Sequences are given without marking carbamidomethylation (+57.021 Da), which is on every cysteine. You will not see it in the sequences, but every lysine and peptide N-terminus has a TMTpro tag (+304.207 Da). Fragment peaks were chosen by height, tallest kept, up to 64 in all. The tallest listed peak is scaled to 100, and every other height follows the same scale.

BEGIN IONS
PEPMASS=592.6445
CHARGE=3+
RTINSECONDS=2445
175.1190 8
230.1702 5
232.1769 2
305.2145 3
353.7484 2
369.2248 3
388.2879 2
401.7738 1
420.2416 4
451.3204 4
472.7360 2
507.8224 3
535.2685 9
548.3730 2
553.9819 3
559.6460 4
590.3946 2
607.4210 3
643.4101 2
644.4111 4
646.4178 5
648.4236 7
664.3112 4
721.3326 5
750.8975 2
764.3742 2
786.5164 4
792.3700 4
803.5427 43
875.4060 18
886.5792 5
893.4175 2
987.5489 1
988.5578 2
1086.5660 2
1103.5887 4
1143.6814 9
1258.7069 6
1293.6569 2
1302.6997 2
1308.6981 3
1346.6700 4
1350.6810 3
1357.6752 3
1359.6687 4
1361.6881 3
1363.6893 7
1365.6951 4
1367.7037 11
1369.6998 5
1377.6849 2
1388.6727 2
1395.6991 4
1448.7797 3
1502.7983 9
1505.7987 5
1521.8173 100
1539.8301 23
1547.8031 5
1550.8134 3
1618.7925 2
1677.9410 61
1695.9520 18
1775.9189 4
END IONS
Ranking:
1. DDEGAT(ph)PVKR 99%
Mods: phosphorylation on T6
Theoretical neutral mass: 1774.9112 Da
Bonds covered: 9 of 9
Protein match: Ubiquitin carboxyl-terminal hydrolase 34 (Usp34, Q6ZQ93)
Organism: Mus musculus
Neutral mass: 1774.912 Da
Order not fixed by the main ion series: none
Marked peaks:
| m/z | ion |
|---|---|
| 175.1190 | y1+ |
| 305.2145 | tag ion |
| 353.7484 | y3++ |
| 420.2416 | b1+ |
| 507.8224 | y7-H3PO4++ |
| 535.2685 | b2+ |
| 590.3946 | y2-NH3+ |
| 607.4210 | y2+ |
| 664.3112 | b3+ |
| 721.3326 | b4+ |
| 764.3742 | a5+ |
| 786.5164 | y4-NH3+ |
| 792.3700 | b5+ |
| 803.5427 | y4+ |
| 875.4060 | b6-H3PO4+ |
| 886.5792 | y5-H3PO4+ |
| 1143.6814 | y8-H3PO4+ |
| 1258.7069 | y9-H3PO4+ |
| 1775.9189 | prec+ |

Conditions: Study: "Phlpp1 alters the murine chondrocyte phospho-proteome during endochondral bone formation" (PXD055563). The sample under study is from Mus musculus. Experimental condition: material: chondrocytes; extract: phosphopeptide enriched (Fe-NTA); fraction: 10. The sample was digested using trypsin. Instrument | Orbitrap Fusion Lumos.